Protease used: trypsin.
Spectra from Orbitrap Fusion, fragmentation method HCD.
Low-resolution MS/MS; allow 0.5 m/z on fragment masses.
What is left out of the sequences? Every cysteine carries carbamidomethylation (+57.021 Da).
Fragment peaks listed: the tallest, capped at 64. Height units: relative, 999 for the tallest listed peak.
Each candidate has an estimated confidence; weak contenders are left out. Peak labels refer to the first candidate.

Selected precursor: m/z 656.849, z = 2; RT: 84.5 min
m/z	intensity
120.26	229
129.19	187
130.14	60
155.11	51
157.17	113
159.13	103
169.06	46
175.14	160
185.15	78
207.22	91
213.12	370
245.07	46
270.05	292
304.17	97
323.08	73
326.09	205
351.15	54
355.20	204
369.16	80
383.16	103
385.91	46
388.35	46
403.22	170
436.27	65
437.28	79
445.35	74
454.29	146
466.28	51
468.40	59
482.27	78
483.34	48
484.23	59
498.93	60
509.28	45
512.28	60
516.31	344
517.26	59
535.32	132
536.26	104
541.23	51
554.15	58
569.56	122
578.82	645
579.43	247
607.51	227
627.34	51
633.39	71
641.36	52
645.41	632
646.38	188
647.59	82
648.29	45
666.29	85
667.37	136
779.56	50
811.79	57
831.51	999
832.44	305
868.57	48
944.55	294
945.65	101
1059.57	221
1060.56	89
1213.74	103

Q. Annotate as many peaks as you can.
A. y6 at 831.51, y9++ at 578.82, y5 at 645.41, y4 at 516.31, y6 13C at 832.44, y7 at 944.55, y10++ at 607.51, y8 at 1059.57, y5 13C at 646.38, a2 at 129.19, y3 at 403.22, y1 at 175.14, a5 at 454.29, b2 at 157.17, y10 at 1213.74, imm. W at 159.13, y7 13C at 945.65, y2 at 304.17, y8 13C at 1060.56, b4 at 369.16, b5 at 482.27, y4 13C at 517.26, b4-H2O at 351.15, y5-H2O at 627.34

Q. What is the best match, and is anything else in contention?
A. VGPDLWEIVER
Confidence: near certain

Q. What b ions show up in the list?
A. b2, b4 and b5.